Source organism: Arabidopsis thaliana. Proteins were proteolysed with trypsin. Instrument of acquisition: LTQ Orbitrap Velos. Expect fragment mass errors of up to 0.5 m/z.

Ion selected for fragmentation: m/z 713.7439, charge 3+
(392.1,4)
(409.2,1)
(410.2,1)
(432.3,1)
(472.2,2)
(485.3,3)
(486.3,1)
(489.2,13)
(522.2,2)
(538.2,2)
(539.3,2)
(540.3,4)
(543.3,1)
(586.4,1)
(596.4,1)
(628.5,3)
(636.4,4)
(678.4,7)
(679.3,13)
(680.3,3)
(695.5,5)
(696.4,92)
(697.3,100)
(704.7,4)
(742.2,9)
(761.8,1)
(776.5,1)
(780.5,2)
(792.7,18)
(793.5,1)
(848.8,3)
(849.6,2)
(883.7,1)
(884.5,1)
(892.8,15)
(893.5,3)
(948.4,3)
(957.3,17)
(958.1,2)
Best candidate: (ac)-ALESLTGAVFQRPPLISAVK
ID confidence: 35%
Lower-ranked matches: none of these (65%)
Precursor neutral mass: 2138.210 Da
Labelled peaks: y11^2+ 628.5, b7-18 696.4, y14^2+ 742.2, y15^2+ 792.7, y17^2+ 892.8, y18^2+ 957.3